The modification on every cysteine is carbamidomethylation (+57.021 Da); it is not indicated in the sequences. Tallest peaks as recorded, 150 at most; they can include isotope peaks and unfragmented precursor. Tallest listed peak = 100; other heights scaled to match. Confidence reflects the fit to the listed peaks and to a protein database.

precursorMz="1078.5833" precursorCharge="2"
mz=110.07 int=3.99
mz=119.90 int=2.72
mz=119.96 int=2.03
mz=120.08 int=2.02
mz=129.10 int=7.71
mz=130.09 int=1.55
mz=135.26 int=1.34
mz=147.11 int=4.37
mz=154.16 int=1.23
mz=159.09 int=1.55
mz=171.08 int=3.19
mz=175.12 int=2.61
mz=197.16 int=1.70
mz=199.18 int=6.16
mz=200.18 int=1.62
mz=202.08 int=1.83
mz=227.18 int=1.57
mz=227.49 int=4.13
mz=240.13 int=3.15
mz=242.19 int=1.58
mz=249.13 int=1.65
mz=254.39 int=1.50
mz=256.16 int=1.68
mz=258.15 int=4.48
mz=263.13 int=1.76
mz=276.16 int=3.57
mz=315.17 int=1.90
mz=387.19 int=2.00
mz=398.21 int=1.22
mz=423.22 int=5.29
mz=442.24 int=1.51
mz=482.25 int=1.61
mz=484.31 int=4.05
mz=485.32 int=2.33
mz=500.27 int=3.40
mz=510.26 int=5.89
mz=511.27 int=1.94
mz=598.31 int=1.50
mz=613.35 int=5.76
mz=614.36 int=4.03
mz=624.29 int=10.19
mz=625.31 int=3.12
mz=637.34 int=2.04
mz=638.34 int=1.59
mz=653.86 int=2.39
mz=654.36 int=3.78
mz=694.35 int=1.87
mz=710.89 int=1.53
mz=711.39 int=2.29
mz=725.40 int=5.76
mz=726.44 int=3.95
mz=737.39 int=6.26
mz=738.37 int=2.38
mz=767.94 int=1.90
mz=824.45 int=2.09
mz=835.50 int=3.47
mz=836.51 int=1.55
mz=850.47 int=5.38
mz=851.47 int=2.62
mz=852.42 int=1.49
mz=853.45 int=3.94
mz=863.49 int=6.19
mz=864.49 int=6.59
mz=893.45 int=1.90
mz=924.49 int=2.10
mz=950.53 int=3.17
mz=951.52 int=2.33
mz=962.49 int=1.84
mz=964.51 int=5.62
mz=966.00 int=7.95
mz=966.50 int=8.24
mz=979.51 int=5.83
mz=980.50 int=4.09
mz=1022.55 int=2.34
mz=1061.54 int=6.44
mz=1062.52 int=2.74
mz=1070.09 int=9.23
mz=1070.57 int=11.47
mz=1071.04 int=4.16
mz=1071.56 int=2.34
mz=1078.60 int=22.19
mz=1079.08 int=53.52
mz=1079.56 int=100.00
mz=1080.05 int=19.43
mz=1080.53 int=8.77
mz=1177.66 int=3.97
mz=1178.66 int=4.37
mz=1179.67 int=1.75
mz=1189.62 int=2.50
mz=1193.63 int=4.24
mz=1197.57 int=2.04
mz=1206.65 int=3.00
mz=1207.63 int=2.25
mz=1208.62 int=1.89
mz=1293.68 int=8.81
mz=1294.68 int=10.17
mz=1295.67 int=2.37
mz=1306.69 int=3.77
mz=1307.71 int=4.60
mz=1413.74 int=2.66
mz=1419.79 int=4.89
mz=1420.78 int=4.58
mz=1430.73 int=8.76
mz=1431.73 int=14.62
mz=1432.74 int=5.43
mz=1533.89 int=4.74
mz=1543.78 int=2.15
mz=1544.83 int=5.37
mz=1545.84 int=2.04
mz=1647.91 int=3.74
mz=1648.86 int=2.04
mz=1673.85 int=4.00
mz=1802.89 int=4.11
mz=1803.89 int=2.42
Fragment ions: 147.11 (y1); 276.16 (y2); 423.22 (y3); 510.26 (y4); 624.29 (y5); 737.39 (y6); 850.47 (y7); 979.51 (y8); 1206.65 (y10); 1293.68 (y11); 1430.73 (y12); 1543.78 (y13); 227.18 (b2); 484.31 (b4); 613.35 (b5); 726.44 (b6); 863.49 (b7); 950.53 (b8); 1177.66 (b10); 1306.69 (b11); 653.86 (b11++); 1419.79 (b12); 129.10 (y1-H2O); 130.09 (y1-NH3); 258.15 (y2-H2O); 962.49 (y8-NH3); 1189.62 (y10-NH3); 1061.54 (b9-NH3); 199.18 (a2); 835.50 (a7); 387.19 (internal KEE); 500.27 (internal IKEE); 110.07 (immonium H); 120.08 (immonium F); 200.18 (a2 isotope); 485.32 (b4 isotope); 511.27 (y4 isotope); 614.36 (b5 isotope); 654.36 (b11++ isotope); 851.47 (y7 isotope); 864.49 (b7 isotope); 980.50 (y8 isotope); 1178.66 (b10 isotope); 1179.67 (b10 2nd isotope); 1294.68 (y11 isotope); 1295.67 (y11 2nd isotope); 1420.78 (b12 isotope); 1431.73 (y12 isotope); 1432.74 (y12 2nd isotope)
Possible peptides:
#1 LIKEELHSQVELLNSFEK | 0.99
PTMs: none; Elemental formula: C97H158N24O31; Precursor error: -0.2 ppm; Intensity explained: 37%; Backbone bonds with an ion: 14 of 17; Organism: Bos taurus; Precursor neutral mass: 2155.152 Da; Order taken from the database: K3-E4, Q9-V10

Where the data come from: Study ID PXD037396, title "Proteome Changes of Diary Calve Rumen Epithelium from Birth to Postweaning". Species sampled: Bos taurus. Sample conditions: strain: Holstein; material: rumen epithelium. Proteins were cut into peptides with trypsin. Instrument and fragmentation method: Q Exactive HF, HCD.